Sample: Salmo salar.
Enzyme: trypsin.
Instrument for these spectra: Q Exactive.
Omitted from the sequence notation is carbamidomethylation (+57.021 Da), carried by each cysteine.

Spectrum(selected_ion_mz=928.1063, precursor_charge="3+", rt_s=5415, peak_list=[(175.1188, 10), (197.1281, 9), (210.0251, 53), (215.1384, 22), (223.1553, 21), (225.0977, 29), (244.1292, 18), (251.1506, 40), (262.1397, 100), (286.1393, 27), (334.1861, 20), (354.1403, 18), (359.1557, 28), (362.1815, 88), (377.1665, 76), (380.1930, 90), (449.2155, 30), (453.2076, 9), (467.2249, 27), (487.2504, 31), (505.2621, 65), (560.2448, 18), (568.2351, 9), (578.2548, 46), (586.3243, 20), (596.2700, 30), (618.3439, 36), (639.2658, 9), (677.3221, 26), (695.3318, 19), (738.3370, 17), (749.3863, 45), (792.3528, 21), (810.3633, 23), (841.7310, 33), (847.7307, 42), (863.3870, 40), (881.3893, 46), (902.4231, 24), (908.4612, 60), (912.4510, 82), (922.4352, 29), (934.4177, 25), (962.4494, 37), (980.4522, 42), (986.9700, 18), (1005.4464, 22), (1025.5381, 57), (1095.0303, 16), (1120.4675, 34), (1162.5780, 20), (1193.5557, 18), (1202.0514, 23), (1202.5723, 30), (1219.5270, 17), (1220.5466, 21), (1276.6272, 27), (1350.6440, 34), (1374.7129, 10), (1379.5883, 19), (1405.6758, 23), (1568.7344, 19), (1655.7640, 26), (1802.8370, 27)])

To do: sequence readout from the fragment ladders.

Precursor record: m/z 928.1063 | charge 3+ | neutral mass 2781.297 Da.

From a start of water plus a proton (19.018), the y ions read from the C-terminal end:
y2 262.1397: +243.1219 = a gap that could be D + K, or R + S
y3 377.1665: +115.0268 = D
y4 505.2621: +128.0956 = K
y5 618.3439: +113.0818 = L/I
y6 749.3863: +131.0424 = M
y7 912.4510: +163.0647 = Y
y8 1025.5381: +113.0871 = L/I
y9 1162.5780: +137.0399 = H
y10 1276.6272: +114.0492 = N
y11 1405.6758: +129.0486 = E
y12 1568.7344: +163.0586 = Y
y13 1655.7640: +87.0296 = S
y14 1802.8370: +147.0730 = F
Gap between the last y ion and the whole peptide (MH+): 979.47 = a stretch that the mass alone does not identify

Start at 1.007 (a proton) and follow the b series from the N-terminus:
b? 380.1930: +379.1857 = a stretch that the mass alone does not identify
b? 467.2249: +87.0319 = S
b? 596.2700: +129.0451 = E
b? 695.3318: +99.0618 = V
b? 810.3633: +115.0315 = D
b? 881.3893: +71.0260 = A
b? 980.4522: +99.0629 = V

These steps get as far as <gap 379.1857>SEVDAVFSYENHLYMLKD<gap 243.1219>, leaving the gaps open. Each L may be isoleucine.

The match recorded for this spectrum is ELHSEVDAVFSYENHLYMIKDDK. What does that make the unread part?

Gap 379.1857 -> ELH (379.186)
Gap 243.1219 -> DK (243.122)
Peptide mass: 2781.296 Da (calculated).

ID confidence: almost certain, 99%
Annotation:
- 215.1384: a2
- 223.1553: internal LH-CO
- 225.0977: internal HS
- 244.1292: y2-H2O
- 251.1506: internal LH
- 262.1397: y2
- 286.1393: internal VDA
- 354.1403: internal HSE
- 359.1557: y3-H2O
- 362.1815: b3-H2O
- 377.1665: y3
- 380.1930: b3
- 449.2155: b4-H2O
- 453.2076: internal HSEV
- 467.2249: b4
- 487.2504: y4-H2O
- 505.2621: y4
- 578.2548: b5-H2O
- 596.2700: b5
- 618.3439: y5
- 677.3221: b6-H2O
- 695.3318: b6
- 749.3863: y6
- 792.3528: b7-H2O
- 810.3633: b7
- 863.3870: b8-H2O
- 881.3893: b8
- 912.4510: y7
- 922.4352: parent-NH3^3
- 962.4494: b9-H2O
- 980.4522: b9
- 986.9700: y16^2
- 1025.5381: y8
- 1162.5780: y9
- 1193.5557: y20-NH3^2
- 1202.0514: y20^2
- 1276.6272: y10
- 1405.6758: y11
- 1568.7344: y12
- 1655.7640: y13
- 1802.8370: y14